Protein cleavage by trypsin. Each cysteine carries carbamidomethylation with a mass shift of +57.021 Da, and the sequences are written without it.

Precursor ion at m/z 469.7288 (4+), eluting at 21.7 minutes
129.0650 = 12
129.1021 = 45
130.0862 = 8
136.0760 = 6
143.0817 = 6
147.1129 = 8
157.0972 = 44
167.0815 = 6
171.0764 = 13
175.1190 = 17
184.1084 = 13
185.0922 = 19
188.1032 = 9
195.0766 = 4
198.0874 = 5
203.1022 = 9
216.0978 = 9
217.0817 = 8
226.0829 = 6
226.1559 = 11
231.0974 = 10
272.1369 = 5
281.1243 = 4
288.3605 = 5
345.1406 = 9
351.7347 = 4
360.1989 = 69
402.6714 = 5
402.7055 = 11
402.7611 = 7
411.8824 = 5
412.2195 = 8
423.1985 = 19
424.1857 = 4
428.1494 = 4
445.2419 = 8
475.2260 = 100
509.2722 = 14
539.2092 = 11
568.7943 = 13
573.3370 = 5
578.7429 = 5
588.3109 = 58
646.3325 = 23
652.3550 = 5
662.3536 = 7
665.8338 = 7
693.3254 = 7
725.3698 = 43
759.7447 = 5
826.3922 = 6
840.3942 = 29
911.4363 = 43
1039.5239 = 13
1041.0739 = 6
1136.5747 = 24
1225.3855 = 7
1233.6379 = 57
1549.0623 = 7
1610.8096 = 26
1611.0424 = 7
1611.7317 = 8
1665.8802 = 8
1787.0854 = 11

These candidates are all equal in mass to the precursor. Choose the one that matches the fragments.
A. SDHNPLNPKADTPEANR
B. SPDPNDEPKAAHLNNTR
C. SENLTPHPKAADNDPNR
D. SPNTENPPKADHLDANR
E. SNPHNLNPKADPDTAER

SPNTENPPKADHLDANR (D).

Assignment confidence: firm
Peak assignments:
a2 157.10
b2-H2O 167.08
y1 175.12
b2 185.09
internal NT-CO 188.10
internal NT-H2O 198.09
internal TE-CO 203.10
internal NT 216.10
internal PK 226.16
internal TE 231.10
y2-NH3 272.14
b3-H2O 281.12
internal NTE 345.14
y3 360.20
y11^3 411.88
internal PKAD 412.22
y4 475.23
internal PPKAD 509.27
y10^2 568.79
y5 588.31
internal PPKADH 646.33
y12-NH3^2 665.83
y6 725.37
y7 840.39
y8 911.44
y9 1039.52
y10 1136.57
y11 1233.64